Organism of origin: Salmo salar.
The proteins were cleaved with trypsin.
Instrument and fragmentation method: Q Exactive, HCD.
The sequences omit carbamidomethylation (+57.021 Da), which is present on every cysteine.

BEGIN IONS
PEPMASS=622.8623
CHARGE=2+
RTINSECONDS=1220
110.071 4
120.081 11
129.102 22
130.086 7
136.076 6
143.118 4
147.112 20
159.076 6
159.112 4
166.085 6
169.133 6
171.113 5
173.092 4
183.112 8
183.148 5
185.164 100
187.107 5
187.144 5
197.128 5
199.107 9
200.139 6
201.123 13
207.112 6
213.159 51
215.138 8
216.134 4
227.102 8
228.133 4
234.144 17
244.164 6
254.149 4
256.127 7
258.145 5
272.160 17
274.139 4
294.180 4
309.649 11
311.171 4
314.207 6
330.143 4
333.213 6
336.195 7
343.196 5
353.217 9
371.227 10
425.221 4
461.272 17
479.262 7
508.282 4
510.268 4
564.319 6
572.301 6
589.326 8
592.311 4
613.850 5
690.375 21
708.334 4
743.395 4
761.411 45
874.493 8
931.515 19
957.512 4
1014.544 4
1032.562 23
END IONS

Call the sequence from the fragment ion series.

Precursor record: m/z 622.8623 | charge 2+ | neutral mass 1243.710 Da.

y ions read from the C-terminal end; the starting point is water plus a proton (19.018):
y1 147.112: +128.094 = K
y2 234.144: +87.032 = S
y3 333.213: +99.069 = V
y(n) 461.272: +128.059 = maybe Q, or A + G; order not shown
y(n) 589.326: +128.054 = Q
y(n) 690.375: +101.049 = T
y(n) 761.411: +71.036 = A
y(n) 874.493: +113.082 = L/I
y(n) 931.515: +57.022 = G
y(n) 1032.562: +101.047 = T
From: last y ion; to: whole peptide (MH+); difference: 212.16 = maybe L/I + V; order not shown

Take a proton (1.007) as the start and read the b series from the N-terminus:
b2 213.159: +212.152 = maybe L/I + V; order not shown
b3 314.207: +101.048 = T
b4 371.227: +57.020 = G

So far the sequence reads [212.152]TGLATQ[128.059]VSK, with masses in place of the unread parts. I and L are not distinguished.

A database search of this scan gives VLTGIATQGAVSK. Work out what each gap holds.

- VL: calculated 212.152, observed 212.152
- GA: calculated 128.059, observed 128.059
Peptide mass: 1243.714 Da (calculated).

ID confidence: 99%
Fragment assignments: 185.16 (a2), 213.16 (b2), 761.41 (y8), 1032.56 (y11), 129.10 (y1-H2O), 690.38 (y7), 147.11 (y1), 931.52 (y10), 234.14 (y2), 461.27 (y5), 272.16 (int LTG), 371.23 (b4), 353.22 (b4-H2O), 215.14 (int LT), 874.49 (y9), 589.33 (y6), 130.09 (y1-NH3), 159.08 (int TG), 564.32 (y12-H2O 2+), 572.30 (y6-NH3), 314.21 (b3), 333.21 (y3), 343.20 (int TGIA), 258.15 (int AVS), 613.85 (precursor-H2O 2+), 197.13 (int LT-H2O), 171.11 (int GI), 187.14 (int LT-CO), 187.11 (int VS), 143.12 (int GI-CO), 173.09 (int AT), 216.13 (y2-H2O), 254.15 (int LTG-H2O), 743.40 (y8-H2O), 159.11 (int VS-CO), 228.13 (int GAV), 1014.54 (y11-H2O)